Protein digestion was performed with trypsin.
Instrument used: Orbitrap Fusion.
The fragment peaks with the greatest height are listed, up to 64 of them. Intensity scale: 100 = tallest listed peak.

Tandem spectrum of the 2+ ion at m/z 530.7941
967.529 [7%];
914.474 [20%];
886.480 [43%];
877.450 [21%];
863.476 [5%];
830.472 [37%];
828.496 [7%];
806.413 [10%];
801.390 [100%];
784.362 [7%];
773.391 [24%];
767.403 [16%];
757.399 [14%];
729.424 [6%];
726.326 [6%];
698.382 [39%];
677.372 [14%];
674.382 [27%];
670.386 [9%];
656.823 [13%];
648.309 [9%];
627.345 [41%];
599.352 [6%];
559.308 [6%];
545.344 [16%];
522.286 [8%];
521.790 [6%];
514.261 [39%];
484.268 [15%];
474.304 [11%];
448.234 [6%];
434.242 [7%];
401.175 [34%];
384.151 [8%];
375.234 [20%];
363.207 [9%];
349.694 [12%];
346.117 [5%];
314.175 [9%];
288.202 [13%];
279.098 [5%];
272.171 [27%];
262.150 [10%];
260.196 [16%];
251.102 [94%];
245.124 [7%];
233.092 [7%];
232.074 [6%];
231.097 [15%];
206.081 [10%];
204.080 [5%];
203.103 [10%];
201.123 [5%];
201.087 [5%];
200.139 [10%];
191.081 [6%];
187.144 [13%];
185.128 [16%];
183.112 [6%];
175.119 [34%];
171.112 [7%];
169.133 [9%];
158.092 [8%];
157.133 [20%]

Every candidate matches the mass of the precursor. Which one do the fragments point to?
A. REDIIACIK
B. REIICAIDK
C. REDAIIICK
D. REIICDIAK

A

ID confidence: very high
Annotated peaks:
m/z 260.20: y2
m/z 363.21: y3
m/z 434.24: y4
m/z 401.18: b3
m/z 514.26: b4
m/z 627.35: b5
m/z 314.18: b5(2+)
m/z 698.38: b6
m/z 349.69: b6(2+)
m/z 801.39: b7
m/z 914.47: b8
m/z 384.15: b3-17
m/z 784.36: b7-17
m/z 599.35: a5
m/z 670.39: a6
m/z 773.39: a7
m/z 886.48: a8
m/z 521.79: p-18(2+)